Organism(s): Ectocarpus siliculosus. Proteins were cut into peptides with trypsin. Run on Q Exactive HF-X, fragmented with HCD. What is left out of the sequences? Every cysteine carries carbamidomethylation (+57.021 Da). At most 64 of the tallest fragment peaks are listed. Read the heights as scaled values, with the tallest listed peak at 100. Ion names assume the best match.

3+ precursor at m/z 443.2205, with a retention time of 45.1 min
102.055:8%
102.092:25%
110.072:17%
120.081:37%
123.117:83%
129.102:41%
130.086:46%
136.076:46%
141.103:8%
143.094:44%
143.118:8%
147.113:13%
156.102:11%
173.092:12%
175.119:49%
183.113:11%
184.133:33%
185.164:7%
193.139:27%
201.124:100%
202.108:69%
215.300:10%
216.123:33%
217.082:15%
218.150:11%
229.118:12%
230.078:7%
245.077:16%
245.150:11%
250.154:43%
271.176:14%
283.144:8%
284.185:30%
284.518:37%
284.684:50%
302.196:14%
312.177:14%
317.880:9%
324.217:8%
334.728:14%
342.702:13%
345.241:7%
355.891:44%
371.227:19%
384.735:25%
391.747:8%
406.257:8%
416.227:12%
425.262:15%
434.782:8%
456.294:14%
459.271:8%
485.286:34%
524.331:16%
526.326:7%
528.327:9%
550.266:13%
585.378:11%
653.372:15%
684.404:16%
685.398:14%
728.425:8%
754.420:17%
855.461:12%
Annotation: 175.119 is y1 | 312.177 is y2 | 425.262 is y3 | 524.331 is y4 | 653.372 is y5 | 754.420 is y6 | 855.461 is y7 | 550.266 is y9 2+ | 229.118 is b2 | 201.124 is a2 | 102.055 is imm E | 110.072 is imm H
Proposed peptides:
- DLDETTEVLHR (confident)
Modified residues: none
Molecular formula: C55H90N16O22
Mass error: -1.4 ppm
Share of listed intensity explained: 20%
Organism: Ectocarpus siliculosus
Observed mass: 1326.640 Da
Order not shown by the fragments: D1-L2, D3-E4